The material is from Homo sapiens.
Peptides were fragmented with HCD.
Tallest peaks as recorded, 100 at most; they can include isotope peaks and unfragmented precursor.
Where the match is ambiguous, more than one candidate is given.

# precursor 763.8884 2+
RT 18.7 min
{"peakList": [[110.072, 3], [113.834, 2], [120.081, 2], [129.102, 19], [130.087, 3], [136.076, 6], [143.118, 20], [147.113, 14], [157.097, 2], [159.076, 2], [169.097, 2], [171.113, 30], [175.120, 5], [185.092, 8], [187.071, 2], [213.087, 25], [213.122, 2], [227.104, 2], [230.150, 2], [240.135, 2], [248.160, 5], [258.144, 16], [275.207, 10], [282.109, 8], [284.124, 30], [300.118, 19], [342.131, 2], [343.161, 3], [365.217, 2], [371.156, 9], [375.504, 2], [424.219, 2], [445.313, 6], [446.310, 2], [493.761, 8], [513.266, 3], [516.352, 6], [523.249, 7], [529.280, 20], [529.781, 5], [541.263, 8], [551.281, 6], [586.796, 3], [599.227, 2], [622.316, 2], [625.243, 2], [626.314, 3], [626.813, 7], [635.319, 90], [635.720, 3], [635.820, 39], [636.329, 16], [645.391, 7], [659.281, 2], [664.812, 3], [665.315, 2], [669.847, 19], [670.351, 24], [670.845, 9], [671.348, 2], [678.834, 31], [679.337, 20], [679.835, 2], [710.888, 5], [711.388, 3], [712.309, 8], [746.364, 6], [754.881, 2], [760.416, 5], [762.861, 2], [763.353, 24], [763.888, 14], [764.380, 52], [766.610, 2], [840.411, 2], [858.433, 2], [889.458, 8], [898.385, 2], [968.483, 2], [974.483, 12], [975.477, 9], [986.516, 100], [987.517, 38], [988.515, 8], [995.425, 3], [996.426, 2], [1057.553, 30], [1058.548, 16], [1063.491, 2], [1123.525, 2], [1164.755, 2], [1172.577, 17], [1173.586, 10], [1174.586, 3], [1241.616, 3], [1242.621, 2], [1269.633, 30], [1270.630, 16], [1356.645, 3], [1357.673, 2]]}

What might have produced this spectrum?
GLSPDAPEDEAGIKK (high)

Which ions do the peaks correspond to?
ion	m/z
y(1)	147.113
y(2)	275.207
y(4)	445.313
y(5)	516.352
y(6)	645.391
y(7)	760.416
y(8)	889.458
y(9)	986.516
y(9)^2	493.761
y(10)	1057.553
y(10)^2	529.280
y(11)	1172.577
y(11)^2	586.796
y(12)	1269.633
y(12)^2	635.319
y(13)^2	678.834
b(2)	171.113
b(3)	258.144
b(6)	541.263
y(1)-H2O	129.102
y(1)-NH3	130.087
y(12)-H2O^2	626.314
y(12)-NH3^2	626.813
b(3)-H2O	240.135
b(6)-H2O	523.249
a(2)	143.118
a(3)	230.150
a(6)	513.266
p-H2O^2	754.881
p^2	763.888
internal SP-CO	157.097
internal DA-CO	159.076
internal AP	169.097
internal SP	185.092
internal DA	187.071
internal PD	213.087
internal PE	227.104
internal SPD-H2O	282.109
internal PDA	284.124
internal SPD	300.118
internal PED	342.131
internal SPDA	371.156
internal PEDEAG	599.227
internal PDAPED	625.243
y(10)^2 isotope	529.781
y(12)^2 isotope	635.820
y(13)^2 isotope	679.337
y(13)^2 2nd isotope	679.835
y(9) isotope	987.517
y(9) 2nd isotope	988.515
y(10) isotope	1058.548
y(11) isotope	1173.586
y(11) 2nd isotope	1174.586
y(12) isotope	1270.630

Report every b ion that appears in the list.
b2, b3 and b6.

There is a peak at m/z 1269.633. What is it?
The identity of the m/z 1269.633 peak is y(12): the last 12 residues (PDAPEDEAGIKK), charge 1+.